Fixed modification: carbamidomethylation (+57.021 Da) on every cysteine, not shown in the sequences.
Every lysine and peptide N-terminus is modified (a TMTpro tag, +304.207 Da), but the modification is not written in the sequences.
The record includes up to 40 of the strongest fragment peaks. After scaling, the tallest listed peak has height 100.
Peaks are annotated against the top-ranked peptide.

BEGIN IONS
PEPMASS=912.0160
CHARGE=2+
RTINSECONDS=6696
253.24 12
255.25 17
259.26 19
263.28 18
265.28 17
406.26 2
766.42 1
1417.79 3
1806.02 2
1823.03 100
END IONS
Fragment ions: b1 = 406.26, y4 = 766.42, y10 = 1417.79, parent = 1823.03
Top hit: TPINDVLAEDK (60%)

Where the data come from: The material is from Cricetulus griseus. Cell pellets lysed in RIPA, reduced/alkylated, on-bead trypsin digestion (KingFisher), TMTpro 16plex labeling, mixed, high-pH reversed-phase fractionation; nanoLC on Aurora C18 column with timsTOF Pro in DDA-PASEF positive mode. Conditions of this sample: run type: fraction series; strain: CHO-K1 GS; material: cells; extract: tryptic peptides, high pH reversed-phase fraction; fraction: fraction 2. Proteolysis: trypsin. Instrument | timsTOF Pro.